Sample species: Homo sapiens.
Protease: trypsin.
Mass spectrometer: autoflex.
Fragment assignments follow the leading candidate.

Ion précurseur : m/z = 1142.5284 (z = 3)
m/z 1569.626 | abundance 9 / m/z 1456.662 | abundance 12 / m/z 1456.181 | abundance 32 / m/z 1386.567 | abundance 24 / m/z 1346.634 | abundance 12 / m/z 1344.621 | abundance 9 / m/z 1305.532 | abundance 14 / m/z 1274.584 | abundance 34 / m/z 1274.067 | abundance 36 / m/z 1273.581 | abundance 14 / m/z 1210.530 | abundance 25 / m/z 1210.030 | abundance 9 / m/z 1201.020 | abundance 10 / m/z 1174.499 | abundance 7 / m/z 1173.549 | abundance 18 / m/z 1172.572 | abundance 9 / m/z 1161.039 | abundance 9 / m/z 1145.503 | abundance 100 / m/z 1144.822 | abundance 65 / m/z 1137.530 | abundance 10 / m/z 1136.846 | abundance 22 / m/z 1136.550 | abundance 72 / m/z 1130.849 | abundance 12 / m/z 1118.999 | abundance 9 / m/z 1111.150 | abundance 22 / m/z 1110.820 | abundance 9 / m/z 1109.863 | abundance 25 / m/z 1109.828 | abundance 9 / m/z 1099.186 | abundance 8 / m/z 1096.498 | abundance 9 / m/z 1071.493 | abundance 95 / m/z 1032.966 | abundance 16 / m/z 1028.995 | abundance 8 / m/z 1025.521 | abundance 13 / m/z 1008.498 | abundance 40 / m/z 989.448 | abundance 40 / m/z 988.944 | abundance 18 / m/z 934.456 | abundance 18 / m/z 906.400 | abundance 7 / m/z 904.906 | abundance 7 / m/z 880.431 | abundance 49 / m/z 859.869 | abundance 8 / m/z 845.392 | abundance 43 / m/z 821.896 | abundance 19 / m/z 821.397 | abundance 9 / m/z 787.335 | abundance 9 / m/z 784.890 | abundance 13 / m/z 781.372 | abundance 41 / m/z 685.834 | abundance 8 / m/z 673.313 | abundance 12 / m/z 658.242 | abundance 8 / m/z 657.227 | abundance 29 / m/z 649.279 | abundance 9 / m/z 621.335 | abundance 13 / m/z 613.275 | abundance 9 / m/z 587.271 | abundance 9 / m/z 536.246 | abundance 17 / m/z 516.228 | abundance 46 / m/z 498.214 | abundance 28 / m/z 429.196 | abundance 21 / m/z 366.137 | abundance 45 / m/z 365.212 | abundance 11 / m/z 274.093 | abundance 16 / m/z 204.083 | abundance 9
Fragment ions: {"y7": 649.279, "y9 +PV": 845.392, "y11 +PE": 1071.493, "y11++": 536.246, "y13 +TT": 1273.581, "y14 +A": 1344.621, "y17++ +PTV": 821.397, "y18++ +S[Phospho]": 904.906, "y20++ +PA": 988.944, "y23++ +PTD": 1145.503, "b4": 429.196, "b5 +S": 516.228, "b6 +P": 613.275, "b8 +PA": 781.372, "b9 +V": 880.431, "b10 +Q": 1008.498, "b11 +Q": 1136.550, "y24-NH3++": 1201.020, "b5-H2O": 498.214, "precursor-H3PO4+++": 1109.863, "precursor-NH3+++": 1136.846, "internal PPAVQQ": 621.335, "y20++ M+1": 989.448}
Best match: VEEASPPAVQQPTDPAS[Phospho]PTVATTPEPVGSDAGDK [fairly confident, 85%]; another sequence or form [doubtful, 15%]
PTMs: phosphorylation on S17
Elemental formula: C142H226N37O59P
Theoretical neutral mass: 3424.5559 Da
Error: +2.2 ppm
Intensity explained: 53%
Protein's organism: Homo sapiens
Precursor neutral mass: 3424.563 Da
Stretches of unproven order: V1-A4, P7-A8, P12-D14, P15-A16, P18-V20, P24-E25, P26-V27, G28-K34